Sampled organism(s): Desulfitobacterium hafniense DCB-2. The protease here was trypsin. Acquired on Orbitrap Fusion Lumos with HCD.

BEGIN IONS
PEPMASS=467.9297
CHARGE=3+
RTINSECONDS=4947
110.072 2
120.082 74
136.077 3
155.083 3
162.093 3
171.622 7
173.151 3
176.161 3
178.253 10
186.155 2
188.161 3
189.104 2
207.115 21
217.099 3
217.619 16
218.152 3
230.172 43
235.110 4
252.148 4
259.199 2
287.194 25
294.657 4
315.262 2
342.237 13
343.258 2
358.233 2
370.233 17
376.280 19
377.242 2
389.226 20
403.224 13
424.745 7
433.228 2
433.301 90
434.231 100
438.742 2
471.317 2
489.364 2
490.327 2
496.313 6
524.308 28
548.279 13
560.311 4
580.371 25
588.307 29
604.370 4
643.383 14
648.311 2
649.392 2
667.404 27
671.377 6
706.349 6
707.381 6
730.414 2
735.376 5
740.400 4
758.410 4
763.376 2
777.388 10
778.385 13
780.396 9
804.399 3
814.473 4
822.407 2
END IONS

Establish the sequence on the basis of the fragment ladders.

Precursor m/z 467.9297, charge 3+, neutral mass 1400.767 Da.

y series (read from the C-terminus; start 19.018, water plus a proton):
y1 376.280: +357.262 = K(+229.16)
y2 433.301: +57.021 = G
y3 580.371: +147.070 = F
y4 667.404: +87.033 = S
y5 814.473: +147.069 = F
From the last y ion to the intact peptide (MH+): 587.30 = residues left unassigned

The b-ion series, read from the N-terminus, with a start of 1.007 (one proton):
b1 287.194: +286.187 = G with the terminal +229.16
b2 434.231: +147.037 = M(+15.99)
b4 588.307: +154.076 = a mass that would fit G + P
b5 735.376: +147.069 = F
b6 822.407: +87.031 = S
From the last b ion to the whole peptide (MH+, less water): 561.36 = residues left unassigned

Sequence with mass gaps: [+229.1629]-GM[+15.9949]{154.076}FSFGK[+229.1629].

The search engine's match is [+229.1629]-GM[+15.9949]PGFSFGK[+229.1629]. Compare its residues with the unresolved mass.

The gap of 154.076 is PG, calculated 154.074.
The whole peptide comes to 1400.753 Da, against 1400.767 measured.

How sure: firm
Fragment assignments:
120.08 → immonium F
155.08 → internal PG
207.12 → internal FS-CO
217.10 → internal FS-H2O
230.17 → cleaved tag
235.11 → internal FS
259.20 → a1
287.19 → b1
370.23 → b2-CH4SO
376.28 → y1
433.30 → y2
434.23 → b2
524.31 → b4-CH4SO
560.31 → a4
580.37 → y3
588.31 → b4
649.39 → y4-H2O
667.40 → y4
671.38 → b5-CH4SO
707.38 → a5
735.38 → b5
758.41 → b6-CH4SO
804.40 → b6-H2O
814.47 → y5
822.41 → b6